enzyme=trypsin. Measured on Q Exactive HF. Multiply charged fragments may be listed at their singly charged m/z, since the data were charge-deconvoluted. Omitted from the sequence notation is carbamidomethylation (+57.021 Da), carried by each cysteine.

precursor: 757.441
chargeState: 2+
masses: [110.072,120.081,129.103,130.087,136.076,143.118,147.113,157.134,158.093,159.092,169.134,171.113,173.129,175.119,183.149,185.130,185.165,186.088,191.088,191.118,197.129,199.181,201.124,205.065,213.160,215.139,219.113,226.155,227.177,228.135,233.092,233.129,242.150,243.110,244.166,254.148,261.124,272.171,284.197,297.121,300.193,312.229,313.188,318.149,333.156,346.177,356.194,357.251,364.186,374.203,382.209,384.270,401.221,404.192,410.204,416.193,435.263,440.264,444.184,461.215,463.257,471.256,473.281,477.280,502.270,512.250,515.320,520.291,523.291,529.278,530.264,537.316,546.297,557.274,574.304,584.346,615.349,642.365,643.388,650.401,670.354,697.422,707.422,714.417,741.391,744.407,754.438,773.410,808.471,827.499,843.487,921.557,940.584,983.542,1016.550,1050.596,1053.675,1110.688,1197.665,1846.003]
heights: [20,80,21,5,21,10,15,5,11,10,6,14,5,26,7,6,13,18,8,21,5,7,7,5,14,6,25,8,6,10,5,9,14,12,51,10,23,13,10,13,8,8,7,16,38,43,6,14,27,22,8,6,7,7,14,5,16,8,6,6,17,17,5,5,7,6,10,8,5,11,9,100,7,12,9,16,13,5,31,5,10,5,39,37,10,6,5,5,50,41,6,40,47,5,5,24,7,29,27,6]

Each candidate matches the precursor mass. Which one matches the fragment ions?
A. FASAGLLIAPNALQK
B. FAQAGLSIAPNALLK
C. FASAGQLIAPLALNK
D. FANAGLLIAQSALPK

D, peptide FANAGLLIAQSALPK.

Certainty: 99%
Assigned peaks: 147.113 -> y1, 244.166 -> y2, 357.251 -> y3, 515.320 -> y5, 714.417 -> y7, 827.499 -> y8, 940.584 -> y9, 1053.675 -> y10, 1110.688 -> y11, 219.113 -> b2, 333.156 -> b3, 404.192 -> b4, 461.215 -> b5, 574.304 -> b6, 129.103 -> y1-H2O, 130.087 -> y1-NH3, 226.155 -> y2-H2O, 444.184 -> b5-NH3, 557.274 -> b6-NH3, 670.354 -> b7-NH3, 191.118 -> a2, 242.150 -> int. AGL, 243.110 -> int. NAG, 284.197 -> int. GLL, 313.188 -> int. IAQ, 356.194 -> int. NAGL, 120.081 -> immonium F